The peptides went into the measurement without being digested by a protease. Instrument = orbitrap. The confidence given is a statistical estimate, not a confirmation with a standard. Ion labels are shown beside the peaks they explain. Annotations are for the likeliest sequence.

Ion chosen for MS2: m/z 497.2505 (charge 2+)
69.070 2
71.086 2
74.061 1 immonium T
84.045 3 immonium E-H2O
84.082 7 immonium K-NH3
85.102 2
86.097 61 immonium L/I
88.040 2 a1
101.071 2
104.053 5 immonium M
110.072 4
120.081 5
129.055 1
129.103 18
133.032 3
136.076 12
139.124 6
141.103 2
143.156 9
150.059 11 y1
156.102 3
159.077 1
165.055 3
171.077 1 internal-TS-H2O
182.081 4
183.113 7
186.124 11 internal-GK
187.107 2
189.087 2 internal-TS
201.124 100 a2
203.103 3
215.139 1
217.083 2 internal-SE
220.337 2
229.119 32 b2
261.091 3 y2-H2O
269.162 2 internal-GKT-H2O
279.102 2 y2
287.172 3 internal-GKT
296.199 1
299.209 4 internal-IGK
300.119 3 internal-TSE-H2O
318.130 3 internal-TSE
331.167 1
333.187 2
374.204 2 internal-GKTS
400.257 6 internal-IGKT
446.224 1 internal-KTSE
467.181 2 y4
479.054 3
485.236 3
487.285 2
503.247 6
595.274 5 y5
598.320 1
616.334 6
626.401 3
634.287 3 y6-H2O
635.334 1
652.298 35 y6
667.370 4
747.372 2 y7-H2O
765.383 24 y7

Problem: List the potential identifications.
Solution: DLIGKTSEM
Certainty: 0.99

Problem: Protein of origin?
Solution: DNA polymerase zeta catalytic subunit (REV3L, O60673), residues 2535 to 2543.

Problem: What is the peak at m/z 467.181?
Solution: Identity of m/z 467.181: y4 - the last 4 residues (TSEM), charge 1+.